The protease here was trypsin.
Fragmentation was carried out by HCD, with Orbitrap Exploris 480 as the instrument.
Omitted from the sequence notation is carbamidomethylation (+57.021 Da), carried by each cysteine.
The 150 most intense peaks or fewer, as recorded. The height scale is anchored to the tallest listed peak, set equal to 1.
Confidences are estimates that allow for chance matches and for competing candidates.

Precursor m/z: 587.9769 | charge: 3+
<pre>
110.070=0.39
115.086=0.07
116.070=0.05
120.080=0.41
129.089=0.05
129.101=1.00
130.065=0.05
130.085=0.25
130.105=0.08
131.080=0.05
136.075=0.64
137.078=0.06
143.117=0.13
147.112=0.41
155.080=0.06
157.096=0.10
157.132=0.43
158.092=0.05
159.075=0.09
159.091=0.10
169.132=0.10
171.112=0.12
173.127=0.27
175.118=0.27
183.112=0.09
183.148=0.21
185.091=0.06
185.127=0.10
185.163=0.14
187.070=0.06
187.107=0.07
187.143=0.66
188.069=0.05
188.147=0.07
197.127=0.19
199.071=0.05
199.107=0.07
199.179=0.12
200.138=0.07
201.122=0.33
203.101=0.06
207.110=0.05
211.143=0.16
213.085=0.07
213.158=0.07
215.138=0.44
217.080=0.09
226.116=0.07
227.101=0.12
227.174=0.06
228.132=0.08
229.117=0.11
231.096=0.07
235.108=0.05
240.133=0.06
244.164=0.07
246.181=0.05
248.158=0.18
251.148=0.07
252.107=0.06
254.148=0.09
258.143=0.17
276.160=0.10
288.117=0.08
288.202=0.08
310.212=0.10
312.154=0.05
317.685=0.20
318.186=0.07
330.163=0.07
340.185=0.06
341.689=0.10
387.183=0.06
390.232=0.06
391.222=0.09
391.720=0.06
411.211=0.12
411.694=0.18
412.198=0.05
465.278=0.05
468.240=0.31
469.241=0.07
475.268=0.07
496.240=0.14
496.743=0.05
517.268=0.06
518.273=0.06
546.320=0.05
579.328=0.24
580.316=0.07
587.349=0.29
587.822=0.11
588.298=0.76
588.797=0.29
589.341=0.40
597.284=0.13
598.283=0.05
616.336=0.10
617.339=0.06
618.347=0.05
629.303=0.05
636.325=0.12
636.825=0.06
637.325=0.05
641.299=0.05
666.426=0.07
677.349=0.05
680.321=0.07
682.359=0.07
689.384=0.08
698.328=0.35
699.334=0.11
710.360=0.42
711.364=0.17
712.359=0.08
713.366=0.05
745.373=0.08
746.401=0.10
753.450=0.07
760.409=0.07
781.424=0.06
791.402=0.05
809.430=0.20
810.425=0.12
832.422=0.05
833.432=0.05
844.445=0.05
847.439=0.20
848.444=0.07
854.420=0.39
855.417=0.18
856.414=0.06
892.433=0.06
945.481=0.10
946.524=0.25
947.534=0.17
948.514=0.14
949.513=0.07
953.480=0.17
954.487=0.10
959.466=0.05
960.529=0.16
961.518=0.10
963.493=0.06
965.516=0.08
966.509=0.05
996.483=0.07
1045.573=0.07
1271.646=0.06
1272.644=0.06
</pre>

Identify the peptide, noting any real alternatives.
{"TLIHNMVVGVTEGYTK": 0.99}

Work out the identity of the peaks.
129.101 y1-H2O+, 187.143 a2+, 136.075 imm. Y, 215.138 b2+, 710.360 b6+, 147.112 y1+, 110.070 imm. H, 854.420 y8+, 698.328 y6+, 468.240 y4+, 130.085 y1-NH3+, 579.328 b5+, 809.430 b7+, 197.127 b2-H2O+, 855.417 y8+ M+1, 248.158 y2+, 711.364 b6+ M+1, 258.143 int GVT, 953.480 y9+, 597.284 y5+, 699.334 y6+ M+1, 310.212 b3-H2O+, 954.487 y9+ M+1, 965.516 b9+, 288.117 int TEG, 130.105 y1-H2O+ M+1, 330.163 int VTE, 188.147 a2+ M+1, 680.321 y6-H2O+, 469.241 y4+ M+1, 240.133 int GVT-H2O, 137.078 imm. Y M+1, 387.183 int GVTE, 856.414 y8+ M+2, 465.278 b4+, 116.070 y2-NH3++, 598.283 y5+ M+1, 312.154 int VTE-H2O

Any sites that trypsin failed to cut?
No missed cleavages.

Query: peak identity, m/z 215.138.
m/z 215.138 is labelled b2+, which refers to the first 2 residues (TL), charge 1+.